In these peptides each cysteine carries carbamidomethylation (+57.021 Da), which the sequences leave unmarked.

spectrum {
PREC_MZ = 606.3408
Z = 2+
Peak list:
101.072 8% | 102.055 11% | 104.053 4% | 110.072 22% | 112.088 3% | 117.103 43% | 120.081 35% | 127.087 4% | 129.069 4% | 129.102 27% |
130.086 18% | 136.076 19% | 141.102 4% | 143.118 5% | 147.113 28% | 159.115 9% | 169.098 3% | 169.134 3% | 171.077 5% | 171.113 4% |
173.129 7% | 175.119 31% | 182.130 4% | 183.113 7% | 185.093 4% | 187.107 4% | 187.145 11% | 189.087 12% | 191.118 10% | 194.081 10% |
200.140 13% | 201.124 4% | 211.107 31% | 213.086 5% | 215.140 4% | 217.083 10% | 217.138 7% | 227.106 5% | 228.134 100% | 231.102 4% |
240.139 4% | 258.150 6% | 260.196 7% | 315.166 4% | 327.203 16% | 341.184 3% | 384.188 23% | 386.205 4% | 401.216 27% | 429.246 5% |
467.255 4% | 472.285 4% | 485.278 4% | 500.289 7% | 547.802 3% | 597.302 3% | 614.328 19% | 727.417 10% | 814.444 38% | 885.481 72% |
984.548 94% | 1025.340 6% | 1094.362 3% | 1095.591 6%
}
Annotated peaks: 175.119 [y1 +R]; 401.216 [y3 +PE]; 500.289 [y4 +V]; 614.328 [y5 +N]; 727.417 [y6 +L]; 814.444 [y7 +S]; 885.481 [y8 +A]; 984.548 [y9 +V]; 228.134 [b2 +VQ]; 327.203 [b3 +V]; 485.278 [b5 +AS]; 384.188 [y3-NH3]; 597.302 [y5-NH3]; 1095.591 [y10-NH3]; 547.802 [y10-H2O++]; 211.107 [b2-NH3]; 467.255 [b5-H2O]; 200.140 [a2]; 143.118 [internal VA-CO]; 171.113 [internal VA]; 173.129 [internal SL-CO]; 183.113 [internal SL-H2O]; 201.124 [internal SL]; 315.166 [internal SLN]; 386.205 [internal QVAS]; 101.072 [imm. Q]; 102.055 [imm. E]; 112.088 [imm. R-NH3]
Peptide candidates:
- VQVASLNVPER (very high, 99%)
Modified residues: none | Molecular formula: C52H90N16O17 | Precursor error: +0.1 ppm | Species: Rattus norvegicus | Observed mass: 1210.667 Da

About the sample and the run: Sample origin: Rattus norvegicus. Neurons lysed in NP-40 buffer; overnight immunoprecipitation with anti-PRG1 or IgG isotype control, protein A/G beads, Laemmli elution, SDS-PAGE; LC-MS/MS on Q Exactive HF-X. The sample: material: primary hippocampal neurons, immunoprecipitate; time: 10 days in vitro. Cleavage enzyme: trypsin. Recorded on Q Exactive HF-X. Charge deconvolution was applied to those fragments whose charge was readable.